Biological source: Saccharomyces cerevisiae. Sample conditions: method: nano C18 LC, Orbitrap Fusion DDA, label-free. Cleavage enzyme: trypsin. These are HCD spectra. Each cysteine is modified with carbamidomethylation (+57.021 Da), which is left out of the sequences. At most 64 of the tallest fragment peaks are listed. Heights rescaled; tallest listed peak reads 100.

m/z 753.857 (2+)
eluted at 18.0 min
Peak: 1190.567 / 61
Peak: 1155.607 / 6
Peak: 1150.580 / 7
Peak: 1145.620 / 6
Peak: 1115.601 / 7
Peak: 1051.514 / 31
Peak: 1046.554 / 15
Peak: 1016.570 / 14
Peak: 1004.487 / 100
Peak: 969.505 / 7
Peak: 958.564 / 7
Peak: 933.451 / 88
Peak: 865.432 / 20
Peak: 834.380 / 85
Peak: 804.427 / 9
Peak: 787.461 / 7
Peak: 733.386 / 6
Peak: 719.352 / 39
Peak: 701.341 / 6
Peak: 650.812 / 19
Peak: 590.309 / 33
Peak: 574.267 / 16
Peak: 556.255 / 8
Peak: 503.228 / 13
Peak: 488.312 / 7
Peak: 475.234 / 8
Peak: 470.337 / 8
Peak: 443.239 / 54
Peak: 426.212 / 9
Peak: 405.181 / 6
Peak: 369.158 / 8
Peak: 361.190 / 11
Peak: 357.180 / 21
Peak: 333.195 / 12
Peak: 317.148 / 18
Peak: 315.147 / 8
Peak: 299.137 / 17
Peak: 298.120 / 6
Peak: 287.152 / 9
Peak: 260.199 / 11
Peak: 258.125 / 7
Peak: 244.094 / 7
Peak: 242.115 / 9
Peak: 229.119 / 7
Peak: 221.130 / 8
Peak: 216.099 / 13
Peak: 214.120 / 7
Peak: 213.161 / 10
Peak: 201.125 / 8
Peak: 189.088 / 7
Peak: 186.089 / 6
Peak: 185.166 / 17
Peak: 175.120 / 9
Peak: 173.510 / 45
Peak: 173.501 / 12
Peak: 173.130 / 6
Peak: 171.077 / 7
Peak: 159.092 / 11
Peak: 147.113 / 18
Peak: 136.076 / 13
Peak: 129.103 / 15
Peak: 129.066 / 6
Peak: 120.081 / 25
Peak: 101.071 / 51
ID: TSQWAVDEFPNGR
ID confidence: 99%
PTMs: none | Chemical formula: C66H95N19O22 | Explained intensity: 63% | Bonds covered: 9 of 12 | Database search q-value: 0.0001 | From protein: Methylenetetrahydrofolate reductase 2 (MET13, P53128) | Residues: 345-357 | Taxon: Saccharomyces cerevisiae | Order taken from the database: T1-S2, P10-G12
Annotated peaks:
Peak: 1190.567 / 61 = y10
Peak: 1155.607 / 6 = ?
Peak: 1150.580 / 7 = ?
Peak: 1145.620 / 6 = ?
Peak: 1115.601 / 7 = ?
Peak: 1051.514 / 31 = ?
Peak: 1046.554 / 15 = ?
Peak: 1016.570 / 14 = ?
Peak: 1004.487 / 100 = y9
Peak: 969.505 / 7 = ?
Peak: 958.564 / 7 = ?
Peak: 933.451 / 88 = y8
Peak: 865.432 / 20 = ?
Peak: 834.380 / 85 = y7
Peak: 804.427 / 9 = ?
Peak: 787.461 / 7 = ?
Peak: 733.386 / 6 = ?
Peak: 719.352 / 39 = y6
Peak: 701.341 / 6 = y6-H2O
Peak: 650.812 / 19 = y11-H2O^2
Peak: 590.309 / 33 = y5
Peak: 574.267 / 16 = b5
Peak: 556.255 / 8 = b5-H2O
Peak: 503.228 / 13 = b4
Peak: 488.312 / 7 = ?
Peak: 475.234 / 8 = a4
Peak: 470.337 / 8 = ?
Peak: 443.239 / 54 = y4
Peak: 426.212 / 9 = y4-NH3
Peak: 405.181 / 6 = ?
Peak: 369.158 / 8 = ?
Peak: 361.190 / 11 = ?
Peak: 357.180 / 21 = ?
Peak: 333.195 / 12 = ?
Peak: 317.148 / 18 = b3
Peak: 315.147 / 8 = internal QW
Peak: 299.137 / 17 = b3-H2O
Peak: 298.120 / 6 = ?
Peak: 287.152 / 9 = internal QW-CO
Peak: 260.199 / 11 = ?
Peak: 258.125 / 7 = internal WA
Peak: 244.094 / 7 = ?
Peak: 242.115 / 9 = ?
Peak: 229.119 / 7 = ?
Peak: 221.130 / 8 = ?
Peak: 216.099 / 13 = internal SQ
Peak: 214.120 / 7 = ?
Peak: 213.161 / 10 = ?
Peak: 201.125 / 8 = ?
Peak: 189.088 / 7 = b2
Peak: 186.089 / 6 = ?
Peak: 185.166 / 17 = ?
Peak: 175.120 / 9 = y1
Peak: 173.510 / 45 = ?
Peak: 173.501 / 12 = ?
Peak: 173.130 / 6 = ?
Peak: 171.077 / 7 = b2-H2O
Peak: 159.092 / 11 = W immonium
Peak: 147.113 / 18 = ?
Peak: 136.076 / 13 = ?
Peak: 129.103 / 15 = ?
Peak: 129.066 / 6 = ?
Peak: 120.081 / 25 = F immonium
Peak: 101.071 / 51 = Q immonium
Likely also present: FTNETQEAVLDLK, 2+, precursor 754.39. Ions: 147.113 = y1 | 260.199 = y2 | 488.312 = y4 | 787.461 = y7 | 1016.570 = y9 | 1145.620 = y10